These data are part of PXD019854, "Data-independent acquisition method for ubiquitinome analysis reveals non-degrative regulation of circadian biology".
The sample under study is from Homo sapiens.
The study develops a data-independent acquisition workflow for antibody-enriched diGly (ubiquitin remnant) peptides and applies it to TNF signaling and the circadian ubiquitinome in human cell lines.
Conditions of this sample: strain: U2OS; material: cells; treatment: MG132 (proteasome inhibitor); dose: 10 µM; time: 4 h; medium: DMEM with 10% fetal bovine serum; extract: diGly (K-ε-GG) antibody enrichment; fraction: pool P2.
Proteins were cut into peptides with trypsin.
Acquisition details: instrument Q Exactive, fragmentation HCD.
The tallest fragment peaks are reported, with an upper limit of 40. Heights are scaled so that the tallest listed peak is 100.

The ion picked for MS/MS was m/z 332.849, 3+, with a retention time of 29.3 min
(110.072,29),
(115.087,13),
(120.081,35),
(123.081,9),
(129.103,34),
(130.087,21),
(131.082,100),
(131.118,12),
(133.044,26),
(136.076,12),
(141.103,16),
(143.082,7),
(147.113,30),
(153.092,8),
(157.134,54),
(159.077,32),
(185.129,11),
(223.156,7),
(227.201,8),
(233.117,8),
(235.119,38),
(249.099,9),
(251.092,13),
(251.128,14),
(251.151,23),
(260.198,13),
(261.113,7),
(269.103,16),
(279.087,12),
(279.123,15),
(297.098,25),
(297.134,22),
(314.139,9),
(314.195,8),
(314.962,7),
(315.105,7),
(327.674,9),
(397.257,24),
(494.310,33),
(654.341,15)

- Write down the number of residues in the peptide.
  The peptide is 9 residues long.

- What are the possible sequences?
  1. SAALC(cam)PHLK (high)

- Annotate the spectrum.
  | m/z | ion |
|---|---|
| 131.082 | a2 |
| 129.103 | y1-H2O |
| 494.310 | y4 |
| 159.077 | b2 |
| 147.113 | y1 |
| 110.072 | imm. H |
| 133.044 | imm. C(cam) |
| 397.257 | y3 |
| 130.087 | y1-NH3 |
| 654.341 | y5 |
| 260.198 | y2 |
| 327.674 | y5^2 |

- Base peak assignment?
  The ion a2 accounts for m/z 131.082: the first 2 residues (SA), charge 1+, minus CO.

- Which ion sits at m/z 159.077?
  The peak at m/z 159.077 is assigned to b2, which represents the first 2 residues (SA), charge 1+.

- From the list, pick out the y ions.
  y1, y2, y3, y4 and y5.